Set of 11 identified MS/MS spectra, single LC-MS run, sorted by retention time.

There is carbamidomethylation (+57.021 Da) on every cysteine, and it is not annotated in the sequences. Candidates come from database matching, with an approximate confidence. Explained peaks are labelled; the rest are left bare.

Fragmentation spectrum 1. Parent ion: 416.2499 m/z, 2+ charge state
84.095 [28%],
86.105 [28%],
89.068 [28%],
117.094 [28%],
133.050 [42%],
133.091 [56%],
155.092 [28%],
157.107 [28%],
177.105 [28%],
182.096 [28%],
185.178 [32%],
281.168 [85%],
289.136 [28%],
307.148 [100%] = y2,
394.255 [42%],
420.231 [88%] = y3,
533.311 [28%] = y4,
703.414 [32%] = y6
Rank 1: QAVLLCK, probability 99%
Protein's organism: Helicobacter pylori | Measured neutral mass: 830.485 Da

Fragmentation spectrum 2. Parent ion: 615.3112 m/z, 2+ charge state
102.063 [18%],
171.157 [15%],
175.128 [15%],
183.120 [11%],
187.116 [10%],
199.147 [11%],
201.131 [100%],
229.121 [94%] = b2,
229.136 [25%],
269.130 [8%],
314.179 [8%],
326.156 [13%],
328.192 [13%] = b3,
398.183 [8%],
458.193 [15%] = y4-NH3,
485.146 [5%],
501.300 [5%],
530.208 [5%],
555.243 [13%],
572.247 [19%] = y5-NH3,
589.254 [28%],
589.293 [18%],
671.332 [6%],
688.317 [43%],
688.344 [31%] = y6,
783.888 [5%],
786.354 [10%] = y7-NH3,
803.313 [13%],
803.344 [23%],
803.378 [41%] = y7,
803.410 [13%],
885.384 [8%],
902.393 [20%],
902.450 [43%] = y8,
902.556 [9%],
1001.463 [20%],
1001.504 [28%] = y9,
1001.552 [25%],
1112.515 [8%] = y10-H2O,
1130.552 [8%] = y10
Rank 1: VEVVDVNNGER, probability 99%
Protein's organism: Helicobacter pylori | Measured neutral mass: 1228.608 Da

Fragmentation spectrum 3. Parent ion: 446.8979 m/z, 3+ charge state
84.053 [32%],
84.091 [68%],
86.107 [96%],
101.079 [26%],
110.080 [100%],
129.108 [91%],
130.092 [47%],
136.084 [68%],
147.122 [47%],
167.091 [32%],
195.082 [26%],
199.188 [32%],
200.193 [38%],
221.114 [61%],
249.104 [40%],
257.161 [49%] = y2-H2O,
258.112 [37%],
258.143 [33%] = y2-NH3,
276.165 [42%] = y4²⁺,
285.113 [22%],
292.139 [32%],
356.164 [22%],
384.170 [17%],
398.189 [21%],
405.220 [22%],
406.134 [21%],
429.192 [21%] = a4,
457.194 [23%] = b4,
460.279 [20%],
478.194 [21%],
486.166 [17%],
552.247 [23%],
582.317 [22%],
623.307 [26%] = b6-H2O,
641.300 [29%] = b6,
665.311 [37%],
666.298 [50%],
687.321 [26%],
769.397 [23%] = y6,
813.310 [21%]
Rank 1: TAM[+15.9949]HLAM[+15.9949]LYQK, probability 90%
Measured neutral mass: 1337.672 Da

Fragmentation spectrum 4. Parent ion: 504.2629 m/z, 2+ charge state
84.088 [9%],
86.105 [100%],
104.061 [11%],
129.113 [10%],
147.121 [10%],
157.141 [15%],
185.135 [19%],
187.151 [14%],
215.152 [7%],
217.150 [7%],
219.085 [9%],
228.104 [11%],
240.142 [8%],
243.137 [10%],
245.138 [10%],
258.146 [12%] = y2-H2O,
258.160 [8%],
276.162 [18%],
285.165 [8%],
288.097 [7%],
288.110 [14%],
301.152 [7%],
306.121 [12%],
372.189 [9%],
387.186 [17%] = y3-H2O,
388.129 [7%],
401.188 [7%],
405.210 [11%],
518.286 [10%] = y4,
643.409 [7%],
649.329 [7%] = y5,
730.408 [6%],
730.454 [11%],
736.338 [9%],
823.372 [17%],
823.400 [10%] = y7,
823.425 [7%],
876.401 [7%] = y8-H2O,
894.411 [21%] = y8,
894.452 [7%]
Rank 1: IASSMLEEK, probability 99%
Protein's organism: Helicobacter pylori | Measured neutral mass: 1006.511 Da

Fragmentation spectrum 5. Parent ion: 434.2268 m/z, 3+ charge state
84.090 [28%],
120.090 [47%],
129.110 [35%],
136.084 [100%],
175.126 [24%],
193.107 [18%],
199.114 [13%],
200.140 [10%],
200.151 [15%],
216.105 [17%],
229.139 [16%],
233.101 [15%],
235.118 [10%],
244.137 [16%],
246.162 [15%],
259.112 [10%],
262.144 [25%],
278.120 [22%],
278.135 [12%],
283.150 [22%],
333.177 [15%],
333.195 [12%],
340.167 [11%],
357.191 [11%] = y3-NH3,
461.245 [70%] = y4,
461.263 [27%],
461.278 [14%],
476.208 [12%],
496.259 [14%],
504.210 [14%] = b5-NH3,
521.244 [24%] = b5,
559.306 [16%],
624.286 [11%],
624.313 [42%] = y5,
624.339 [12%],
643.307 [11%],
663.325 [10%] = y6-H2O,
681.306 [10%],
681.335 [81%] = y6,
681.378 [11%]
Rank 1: SGVYNVGYSQAR, probability 90%
Measured neutral mass: 1299.659 Da

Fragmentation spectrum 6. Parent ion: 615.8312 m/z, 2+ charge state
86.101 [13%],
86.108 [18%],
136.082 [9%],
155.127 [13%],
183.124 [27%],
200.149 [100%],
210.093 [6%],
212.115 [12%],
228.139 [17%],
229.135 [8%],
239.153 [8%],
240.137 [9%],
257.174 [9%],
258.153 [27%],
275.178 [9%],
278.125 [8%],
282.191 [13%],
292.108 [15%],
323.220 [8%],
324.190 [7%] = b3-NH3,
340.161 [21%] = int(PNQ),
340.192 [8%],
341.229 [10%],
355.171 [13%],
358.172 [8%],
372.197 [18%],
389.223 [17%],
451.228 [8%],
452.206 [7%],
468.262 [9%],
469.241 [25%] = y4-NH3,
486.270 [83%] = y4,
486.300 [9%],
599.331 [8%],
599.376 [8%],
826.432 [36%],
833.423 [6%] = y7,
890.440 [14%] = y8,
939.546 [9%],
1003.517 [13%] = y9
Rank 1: NLIGSM[+15.9949]LPNQK, probability 90%
Protein's organism: Helicobacter pylori | Measured neutral mass: 1229.648 Da

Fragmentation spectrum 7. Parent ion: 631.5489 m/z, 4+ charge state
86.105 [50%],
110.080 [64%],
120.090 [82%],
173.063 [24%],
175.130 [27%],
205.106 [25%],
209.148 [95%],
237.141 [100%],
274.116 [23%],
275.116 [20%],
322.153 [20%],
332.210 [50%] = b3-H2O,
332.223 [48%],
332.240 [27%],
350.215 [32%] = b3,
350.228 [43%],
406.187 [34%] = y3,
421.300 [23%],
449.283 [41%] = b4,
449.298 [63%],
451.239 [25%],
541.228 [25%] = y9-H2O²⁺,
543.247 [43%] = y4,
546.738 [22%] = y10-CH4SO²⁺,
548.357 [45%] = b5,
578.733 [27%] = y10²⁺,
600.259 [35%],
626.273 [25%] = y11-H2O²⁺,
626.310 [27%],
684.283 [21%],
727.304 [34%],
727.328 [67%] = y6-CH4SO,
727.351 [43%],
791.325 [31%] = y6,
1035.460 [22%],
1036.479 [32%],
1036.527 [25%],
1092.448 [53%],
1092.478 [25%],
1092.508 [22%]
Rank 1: HVIVVSGDGDGFAIGGNHTM[+15.9949]HACR, probability 90%
Measured neutral mass: 2522.166 Da

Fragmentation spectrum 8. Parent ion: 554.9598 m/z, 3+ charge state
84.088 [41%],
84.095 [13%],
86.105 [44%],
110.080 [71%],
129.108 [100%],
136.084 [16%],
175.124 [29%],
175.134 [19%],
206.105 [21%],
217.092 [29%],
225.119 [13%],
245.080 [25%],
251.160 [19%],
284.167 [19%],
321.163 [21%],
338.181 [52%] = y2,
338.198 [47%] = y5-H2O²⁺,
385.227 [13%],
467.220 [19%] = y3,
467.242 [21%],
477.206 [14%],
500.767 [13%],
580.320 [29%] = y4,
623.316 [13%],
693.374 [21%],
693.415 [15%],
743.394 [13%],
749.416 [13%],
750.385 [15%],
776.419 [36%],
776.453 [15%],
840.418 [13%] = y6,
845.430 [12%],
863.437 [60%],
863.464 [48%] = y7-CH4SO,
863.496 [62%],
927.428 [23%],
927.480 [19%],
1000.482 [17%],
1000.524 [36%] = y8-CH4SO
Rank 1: LKDEIHSM[+15.9949]IIEYR, probability 90%
Measured neutral mass: 1661.858 Da

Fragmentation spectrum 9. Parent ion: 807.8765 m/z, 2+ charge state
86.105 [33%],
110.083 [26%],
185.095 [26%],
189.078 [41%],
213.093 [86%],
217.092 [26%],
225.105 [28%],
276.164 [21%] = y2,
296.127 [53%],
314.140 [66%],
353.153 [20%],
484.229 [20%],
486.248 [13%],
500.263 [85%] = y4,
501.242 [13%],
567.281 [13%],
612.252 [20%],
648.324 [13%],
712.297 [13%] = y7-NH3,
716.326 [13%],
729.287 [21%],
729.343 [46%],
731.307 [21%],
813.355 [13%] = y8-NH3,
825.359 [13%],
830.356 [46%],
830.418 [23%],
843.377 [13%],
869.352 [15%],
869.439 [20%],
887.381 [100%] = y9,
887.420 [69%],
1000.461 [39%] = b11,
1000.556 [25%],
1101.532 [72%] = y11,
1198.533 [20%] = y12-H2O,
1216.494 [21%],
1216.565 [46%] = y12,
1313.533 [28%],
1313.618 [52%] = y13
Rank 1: MGLPDTLGTGGDSHTR, probability 90%
Protein's organism: Helicobacter pylori | Measured neutral mass: 1613.738 Da

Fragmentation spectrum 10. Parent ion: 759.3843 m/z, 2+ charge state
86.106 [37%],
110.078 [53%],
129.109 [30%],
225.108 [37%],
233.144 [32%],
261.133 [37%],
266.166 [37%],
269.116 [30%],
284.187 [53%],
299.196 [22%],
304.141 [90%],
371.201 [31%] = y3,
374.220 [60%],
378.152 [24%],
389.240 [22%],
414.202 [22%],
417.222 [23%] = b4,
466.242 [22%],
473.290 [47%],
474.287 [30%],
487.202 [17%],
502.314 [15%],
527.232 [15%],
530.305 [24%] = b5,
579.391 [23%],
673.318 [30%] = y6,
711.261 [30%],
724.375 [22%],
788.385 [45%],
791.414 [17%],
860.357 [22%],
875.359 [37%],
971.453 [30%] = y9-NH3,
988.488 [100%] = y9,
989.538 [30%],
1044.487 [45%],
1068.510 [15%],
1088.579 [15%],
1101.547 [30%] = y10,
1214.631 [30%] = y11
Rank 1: GVM[+15.9949]LLLSDSTNSHK, probability 90%
Protein's organism: Helicobacter pylori | Measured neutral mass: 1516.754 Da

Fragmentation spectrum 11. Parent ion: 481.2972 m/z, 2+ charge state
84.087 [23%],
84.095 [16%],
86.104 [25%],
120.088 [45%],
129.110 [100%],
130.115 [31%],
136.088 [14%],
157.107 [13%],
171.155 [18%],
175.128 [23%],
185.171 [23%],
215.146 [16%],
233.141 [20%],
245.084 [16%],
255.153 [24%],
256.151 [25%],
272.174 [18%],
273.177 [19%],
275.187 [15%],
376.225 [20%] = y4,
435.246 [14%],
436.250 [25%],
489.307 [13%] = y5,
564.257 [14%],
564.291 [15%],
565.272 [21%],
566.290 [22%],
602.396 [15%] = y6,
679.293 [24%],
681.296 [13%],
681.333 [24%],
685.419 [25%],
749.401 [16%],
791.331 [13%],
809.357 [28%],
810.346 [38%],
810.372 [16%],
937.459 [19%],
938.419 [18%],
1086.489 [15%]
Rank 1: LVM[+15.9949]LLTGAK, probability 90%
Protein's organism: Helicobacter pylori | Measured neutral mass: 960.580 Da

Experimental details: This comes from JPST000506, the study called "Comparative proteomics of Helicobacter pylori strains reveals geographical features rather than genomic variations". Recorded for this sample: organism: Helicobacter pylori. Protein cleavage by trypsin.